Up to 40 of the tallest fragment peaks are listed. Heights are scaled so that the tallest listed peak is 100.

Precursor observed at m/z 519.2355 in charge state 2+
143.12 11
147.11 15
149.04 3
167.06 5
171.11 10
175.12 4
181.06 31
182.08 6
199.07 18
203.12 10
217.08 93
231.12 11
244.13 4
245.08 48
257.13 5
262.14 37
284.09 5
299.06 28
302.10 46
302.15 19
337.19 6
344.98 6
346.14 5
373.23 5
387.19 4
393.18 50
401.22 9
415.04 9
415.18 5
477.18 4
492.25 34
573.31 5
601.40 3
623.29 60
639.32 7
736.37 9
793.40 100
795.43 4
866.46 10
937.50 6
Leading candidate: DEGLMVMDK
Match confidence: confident, 99%
Modified residues: none
Chemical formula: C42H72N10O16S2
Mass error: -0.5 ppm
Backbone bonds with an ion: 7 of 8
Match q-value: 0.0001
Stretches of unproven order: D1-E2
Fragment ions: 143.12 is int GL-CO, 147.11 is y1, 171.11 is int GL, 203.12 is int MV-CO, 217.08 is a2, 231.12 is int MV, 244.13 is y2-H2O, 245.08 is b2, 262.14 is y2, 284.09 is b3-H2O, 302.10 is b3, 302.15 is int GLM, 346.14 is int VMD, 387.19 is a4, 393.18 is y3, 401.22 is int GLMV, 415.18 is b4, 477.18 is int MVMD, 492.25 is y4, 623.29 is y5, 736.37 is y6, 793.40 is y7

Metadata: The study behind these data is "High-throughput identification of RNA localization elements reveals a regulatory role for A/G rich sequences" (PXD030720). The material is from Mus musculus. Sample details: material: RNA pull-down eluate from differentiated neuronal cell lysate; extract: desthiobiotinylated RNA affinity purification. The protease used was trypsin. Spectra from Q Exactive HF. Where isotope peaks gave a fragment's charge, it was converted to its singly charged m/z.